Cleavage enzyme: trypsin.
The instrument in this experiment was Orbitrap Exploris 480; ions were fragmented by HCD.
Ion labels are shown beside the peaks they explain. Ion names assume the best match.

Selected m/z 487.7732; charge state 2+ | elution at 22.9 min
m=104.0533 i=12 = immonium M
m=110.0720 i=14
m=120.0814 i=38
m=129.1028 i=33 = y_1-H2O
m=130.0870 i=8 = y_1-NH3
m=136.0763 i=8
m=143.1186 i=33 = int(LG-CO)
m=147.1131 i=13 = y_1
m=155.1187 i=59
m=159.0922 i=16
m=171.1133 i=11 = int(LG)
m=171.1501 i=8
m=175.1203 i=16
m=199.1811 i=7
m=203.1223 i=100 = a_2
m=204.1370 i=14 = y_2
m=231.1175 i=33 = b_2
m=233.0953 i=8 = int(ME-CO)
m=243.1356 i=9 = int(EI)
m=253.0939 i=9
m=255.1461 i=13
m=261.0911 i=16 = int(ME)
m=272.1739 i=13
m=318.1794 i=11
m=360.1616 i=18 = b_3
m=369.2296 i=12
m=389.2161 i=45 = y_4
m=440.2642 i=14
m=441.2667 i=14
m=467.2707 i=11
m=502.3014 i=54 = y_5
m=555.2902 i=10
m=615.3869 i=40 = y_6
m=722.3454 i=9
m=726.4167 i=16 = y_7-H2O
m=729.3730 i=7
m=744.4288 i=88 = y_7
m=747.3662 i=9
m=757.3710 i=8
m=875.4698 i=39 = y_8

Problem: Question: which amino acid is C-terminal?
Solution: Lysine (K)

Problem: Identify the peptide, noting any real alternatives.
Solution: VMEILGQGK
Conf.: near certain, 99%

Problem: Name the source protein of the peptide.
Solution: Anti-sigma factor antagonist (C3Y92_08855, A0A4P6HQ49, Solidesulfovibrio carbinolicus), residues 32 to 40.